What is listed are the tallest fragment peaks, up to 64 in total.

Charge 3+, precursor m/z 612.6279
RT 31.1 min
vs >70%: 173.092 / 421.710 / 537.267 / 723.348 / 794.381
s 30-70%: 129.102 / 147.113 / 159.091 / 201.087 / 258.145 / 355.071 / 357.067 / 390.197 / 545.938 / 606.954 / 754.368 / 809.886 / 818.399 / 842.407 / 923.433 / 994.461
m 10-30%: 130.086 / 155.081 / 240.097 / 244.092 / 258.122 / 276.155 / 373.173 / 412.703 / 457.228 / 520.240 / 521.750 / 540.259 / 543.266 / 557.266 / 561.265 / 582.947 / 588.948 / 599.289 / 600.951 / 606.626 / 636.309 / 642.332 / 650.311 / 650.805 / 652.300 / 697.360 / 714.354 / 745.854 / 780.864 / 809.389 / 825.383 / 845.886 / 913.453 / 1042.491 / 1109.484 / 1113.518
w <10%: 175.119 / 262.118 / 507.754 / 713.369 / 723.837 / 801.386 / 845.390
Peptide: AEQNRKDAEAWFNEK
ID confidence: 0.99
Mods: none
Elemental formula: C79H118N24O27
Monoisotopic mass: 1834.8598 Da
Measured neutral mass: 1834.862 Da
Fragment matches: 129.10 is y1-H2O; 130.09 is y1-NH3; 147.11 is y1; 159.09 is immonium W; 173.09 is a2; 201.09 is b2; 244.09 is int NE; 258.12 is int AW; 258.15 is y2-H2O; 262.12 is int FN; 276.16 is y2; 373.17 is y3-NH3; 390.20 is y3; 412.70 is b7-H2O++; 421.71 is b7++; 457.23 is b8++; 520.24 is y4-NH3; 521.75 is b9++; 537.27 is y4; 545.94 is y13+++; 557.27 is b10++; 588.95 is y14+++; 599.29 is b5; 606.63 is parent-H2O+++; 606.95 is parent-NH3+++; 650.31 is b11++; 723.35 is y5; 723.84 is b12++; 745.85 is y12-NH3++; 754.37 is y12++; 780.86 is b13++; 794.38 is y6; 809.39 is y13-H2O++; 809.89 is y13-NH3++; 818.40 is y13++; 825.38 is b7-NH3; 842.41 is b7; 845.39 is b14++; 913.45 is b8; 923.43 is y7; 994.46 is y8; 1042.49 is b9; 1109.48 is y9; 1113.52 is b10

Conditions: The sample under study is from Homo sapiens. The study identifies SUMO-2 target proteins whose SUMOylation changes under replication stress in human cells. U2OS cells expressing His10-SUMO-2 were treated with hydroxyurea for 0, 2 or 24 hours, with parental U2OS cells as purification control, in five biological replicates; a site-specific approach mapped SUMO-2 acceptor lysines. Fragmentation method: HCD.